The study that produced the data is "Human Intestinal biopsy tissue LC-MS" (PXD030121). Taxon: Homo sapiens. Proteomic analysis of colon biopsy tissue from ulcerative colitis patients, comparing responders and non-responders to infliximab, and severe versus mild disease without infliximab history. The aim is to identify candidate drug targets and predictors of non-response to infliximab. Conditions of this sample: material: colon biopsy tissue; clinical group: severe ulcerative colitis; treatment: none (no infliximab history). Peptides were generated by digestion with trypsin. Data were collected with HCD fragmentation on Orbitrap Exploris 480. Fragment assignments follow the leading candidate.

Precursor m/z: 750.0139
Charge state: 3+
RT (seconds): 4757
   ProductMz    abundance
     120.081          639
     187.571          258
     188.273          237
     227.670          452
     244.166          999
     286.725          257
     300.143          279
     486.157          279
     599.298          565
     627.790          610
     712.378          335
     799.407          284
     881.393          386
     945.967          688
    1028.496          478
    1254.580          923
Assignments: {"imm F": 120.081, "y4": 599.298, "y10²⁺": 627.790, "y5": 712.378, "y6": 799.407, "b7": 881.393, "y8": 1028.496, "y10": 1254.580}
Possible identities: {"LFC[Carbamidomethyl]DPTFLPENDSLFYNR": "90%"}
Modifications: carbamidomethylation on C3; Mass error: -4.8 ppm; Intensity explained: 55%; Cleavages seen: 6 of 17; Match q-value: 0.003; Protein's organism: Homo sapiens; Order not shown by the fragments: L1-F7, P9-E10, N11-D12, F15-R18